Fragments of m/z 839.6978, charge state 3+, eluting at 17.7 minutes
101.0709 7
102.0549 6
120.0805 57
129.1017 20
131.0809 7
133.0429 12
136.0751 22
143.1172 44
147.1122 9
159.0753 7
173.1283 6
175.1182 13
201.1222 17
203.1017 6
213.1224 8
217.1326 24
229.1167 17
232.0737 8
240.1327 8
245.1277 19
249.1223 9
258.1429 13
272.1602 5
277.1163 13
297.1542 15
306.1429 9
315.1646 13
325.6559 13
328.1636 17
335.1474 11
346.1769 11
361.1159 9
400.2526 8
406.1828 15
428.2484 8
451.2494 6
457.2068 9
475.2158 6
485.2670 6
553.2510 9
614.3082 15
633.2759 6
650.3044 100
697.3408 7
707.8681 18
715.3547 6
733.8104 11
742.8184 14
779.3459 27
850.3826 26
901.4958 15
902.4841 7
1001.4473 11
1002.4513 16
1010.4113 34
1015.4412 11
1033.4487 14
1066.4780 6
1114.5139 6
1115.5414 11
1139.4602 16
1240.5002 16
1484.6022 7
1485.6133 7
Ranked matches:
#1 [+57.0215]-LSGLGETC[+57.0215]GTPFTEC[+57.0215]AEPFAC[+57.0215]R [0.70]
Annotated peaks: 102.0549 (immonium E) | 120.0805 (immonium F) | 131.0809 (int(GT-CO)) | 133.0429 (immonium C(cam)) | 143.1172 (a1) | 159.0753 (int(GT)) | 175.1182 (y1) | 217.1326 (int(PF-CO)) | 232.0737 (int(C[+57.0215]A)) | 240.1327 (b2-H2O) | 245.1277 (int(PF)) | 249.1223 (int(FT)) | 258.1429 (b2) | 297.1542 (b3-H2O) | 315.1646 (b3) | 325.6559 (y5 2+) | 328.1636 (int(TPF-H2O)) | 335.1474 (y2) | 346.1769 (int(TPF)) | 361.1159 (int(EC[+57.0215]A)) | 400.2526 (a4) | 406.1828 (y3) | 428.2484 (b4) | 475.2158 (int(PFTE)) | 485.2670 (b5) | 553.2510 (y4) | 614.3082 (b6) | 633.2759 (y5-NH3) | 650.3044 (y5) | 697.3408 (b7-H2O) | 715.3547 (b7) | 733.8104 (y12-H2O 2+) | 742.8184 (y12 2+) | 779.3459 (y6) | 850.3826 (y7) | 1010.4113 (y8) | 1015.4412 (b10-H2O) | 1033.4487 (b10) | 1139.4602 (y9) | 1240.5002 (y10)

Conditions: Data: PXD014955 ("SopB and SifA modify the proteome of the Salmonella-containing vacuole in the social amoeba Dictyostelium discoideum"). Species listed for the study: Dictyostelium discoideum and Salmonella enterica subsp. enterica serovar Typhimurium str. 14028S. Experimental condition: fraction: gel slice 6. Proteins were subjected to digestion with trypsin. Spectra from Q Exactive, fragmentation method HCD.